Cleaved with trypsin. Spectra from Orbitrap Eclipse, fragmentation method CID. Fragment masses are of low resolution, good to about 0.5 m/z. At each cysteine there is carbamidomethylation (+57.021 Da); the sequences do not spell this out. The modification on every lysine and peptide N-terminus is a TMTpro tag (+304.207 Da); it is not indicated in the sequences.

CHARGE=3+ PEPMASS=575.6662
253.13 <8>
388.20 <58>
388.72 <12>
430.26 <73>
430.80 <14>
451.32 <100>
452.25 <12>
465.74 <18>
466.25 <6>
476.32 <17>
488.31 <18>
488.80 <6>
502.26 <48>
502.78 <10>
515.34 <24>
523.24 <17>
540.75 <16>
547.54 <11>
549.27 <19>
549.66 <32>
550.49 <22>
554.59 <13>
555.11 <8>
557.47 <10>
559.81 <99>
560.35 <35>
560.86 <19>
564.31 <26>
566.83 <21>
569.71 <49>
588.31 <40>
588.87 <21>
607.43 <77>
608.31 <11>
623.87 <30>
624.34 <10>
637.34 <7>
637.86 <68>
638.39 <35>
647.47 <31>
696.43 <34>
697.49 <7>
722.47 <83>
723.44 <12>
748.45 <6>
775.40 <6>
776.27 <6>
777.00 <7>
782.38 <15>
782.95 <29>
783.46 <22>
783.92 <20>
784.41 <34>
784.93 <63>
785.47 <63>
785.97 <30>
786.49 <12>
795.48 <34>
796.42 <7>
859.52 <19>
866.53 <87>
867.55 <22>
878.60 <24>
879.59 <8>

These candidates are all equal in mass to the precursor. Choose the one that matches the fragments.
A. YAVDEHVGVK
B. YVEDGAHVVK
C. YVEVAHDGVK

C - YVEVAHDGVK.

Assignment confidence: 99%
Fragment matches: y1 (451.32), b7 2+ (559.81), b5 (866.53), y4 (722.47), y3 (607.43), y5 2+ (430.26), b9 2+ (637.86), prec-H2O 3+ (569.71), b6 2+ (502.26), b8 2+ (588.31), b3 (696.43), b4 (795.48), y7 2+ (515.34), b5 M+1 (867.55), y5 (859.52), y6 2+ (465.74), y4 M+1 (723.44), y1 M+1 (452.25), y3 M+1 (608.31), b4 M+1 (796.42), b3 M+1 (697.49)